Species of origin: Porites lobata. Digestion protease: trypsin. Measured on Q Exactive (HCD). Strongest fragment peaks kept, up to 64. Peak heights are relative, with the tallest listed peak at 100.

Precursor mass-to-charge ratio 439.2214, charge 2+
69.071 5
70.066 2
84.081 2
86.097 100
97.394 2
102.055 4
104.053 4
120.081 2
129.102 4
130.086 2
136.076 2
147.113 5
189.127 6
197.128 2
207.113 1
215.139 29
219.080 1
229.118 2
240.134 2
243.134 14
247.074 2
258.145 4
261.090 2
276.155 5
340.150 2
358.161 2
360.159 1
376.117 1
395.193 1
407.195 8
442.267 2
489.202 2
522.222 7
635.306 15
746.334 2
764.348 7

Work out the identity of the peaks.
y1 (147.113); y2 (276.155); y3 (407.195); y4 (522.222); y5 (635.306); y6 (764.348); b2 (243.134); y1-18 (129.102); y1-17 (130.086); y2-18 (258.145); y6-18 (746.334); a2 (215.139); int. DM-28 (219.080); int. ID (229.118); int. DM (247.074); int. ME (261.090); int. EID-18 (340.150); int. EID (358.161); int. IDM (360.159); int. DME (376.117); int. EIDM (489.202); immonium K-17 (84.081); immonium L/I (86.097); immonium E (102.055); immonium M (104.053)

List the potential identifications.
1. IEIDMEK - 99%

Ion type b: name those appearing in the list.
b2.